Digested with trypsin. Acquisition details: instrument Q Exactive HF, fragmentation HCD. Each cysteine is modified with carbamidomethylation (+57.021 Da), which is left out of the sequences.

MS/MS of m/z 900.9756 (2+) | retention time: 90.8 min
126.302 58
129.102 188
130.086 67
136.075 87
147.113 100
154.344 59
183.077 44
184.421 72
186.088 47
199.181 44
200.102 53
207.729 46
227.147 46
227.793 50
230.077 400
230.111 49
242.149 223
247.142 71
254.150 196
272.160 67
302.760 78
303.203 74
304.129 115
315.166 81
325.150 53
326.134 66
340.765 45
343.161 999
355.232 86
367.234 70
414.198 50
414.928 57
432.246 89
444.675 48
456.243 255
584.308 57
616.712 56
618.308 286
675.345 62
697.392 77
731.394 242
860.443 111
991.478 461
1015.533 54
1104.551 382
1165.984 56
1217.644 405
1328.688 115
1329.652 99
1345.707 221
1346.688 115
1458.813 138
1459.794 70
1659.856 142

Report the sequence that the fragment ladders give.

The precursor has m/z 900.9756 and charge 2+, which gives a neutral mass of 1799.937 Da.

With water plus a proton (19.018) as the starting point, the y ladder from the C-terminus reads:
y1 147.113: +128.095 = K
y? 303.203: +156.090 = a gap, perhaps R, or G + V
y? 432.246: +129.043 = E
y? 618.308: +186.062 = a gap, perhaps W, or A + D, or E + G
y? 731.394: +113.086 = L/I
y? 860.443: +129.049 = E
y? 991.478: +131.035 = M
y? 1104.551: +113.073 = L/I
y? 1217.644: +113.093 = L/I
y? 1345.707: +128.063 = Q
Intact peptide (MH+) less the final y ion: 455.24 = an unread stretch

Reading the b ions from the N-terminus, with a proton (1.007) as the start:
b2 230.077: +229.070 = a gap, perhaps D + N
b3 343.161: +113.084 = L/I
b4 456.243: +113.082 = L/I
b5 584.308: +128.065 = Q
b6 697.392: +113.084 = L/I

These steps get as far as [gap 229.070]LLQLLMEL[gap 186.062]E[gap 156.090]K, leaving the gaps open. I and L are not distinguished.

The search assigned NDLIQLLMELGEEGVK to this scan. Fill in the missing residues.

229.070: ND, 229.070 by calculation
186.062: GE, 186.064 by calculation
156.090: GV, 156.090 by calculation
Peptide mass: 1799.934 Da (calculated).

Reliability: almost certain
What each peak is:
mz,ion
343.161,b3
991.478,y9
1217.644,y11
230.077,b2
1104.551,y10
618.308,y6
456.243,b4
731.394,y7
242.149,internal IQ
1345.707,y12
129.102,y1-H2O
1328.688,y12-NH3
860.443,y8
147.113,y1
432.246,y4
355.232,internal LIQ
315.166,a3
697.392,b6
303.203,y3
130.086,y1-NH3
326.134,b3-NH3
584.308,b5
325.150,b3-H2O